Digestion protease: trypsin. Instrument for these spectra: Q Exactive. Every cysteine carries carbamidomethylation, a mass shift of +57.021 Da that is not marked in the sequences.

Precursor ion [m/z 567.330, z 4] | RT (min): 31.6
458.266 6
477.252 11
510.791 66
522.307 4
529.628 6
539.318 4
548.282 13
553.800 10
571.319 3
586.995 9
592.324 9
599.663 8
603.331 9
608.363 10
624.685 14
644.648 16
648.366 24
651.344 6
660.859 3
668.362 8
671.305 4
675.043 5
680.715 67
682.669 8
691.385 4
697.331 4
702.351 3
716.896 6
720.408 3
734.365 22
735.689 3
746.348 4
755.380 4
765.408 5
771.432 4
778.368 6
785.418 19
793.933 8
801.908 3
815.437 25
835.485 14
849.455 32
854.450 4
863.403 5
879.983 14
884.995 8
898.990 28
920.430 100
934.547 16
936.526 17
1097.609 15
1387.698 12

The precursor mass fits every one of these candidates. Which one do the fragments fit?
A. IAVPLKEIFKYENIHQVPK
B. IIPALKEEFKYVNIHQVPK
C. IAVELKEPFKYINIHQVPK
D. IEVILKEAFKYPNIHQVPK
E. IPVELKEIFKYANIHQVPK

Choice B (IIPALKEEFKYVNIHQVPK). b and y ion matches: 3 for A, 12 for B, 3 for C, 4 for D and 5 for E.

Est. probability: 99%
Peaks accounted for:
ion	m/z
y11+++	458.266
y17++++	510.791
internal PALKE	539.318
y14+++	586.995
y5	608.363
y15+++	624.685
y16+++	648.366
internal PALKEE	668.362
b17+++	675.043
y17+++	680.715
y7	835.485
y14++	879.983
y8	934.547
y15++	936.526
y9	1097.609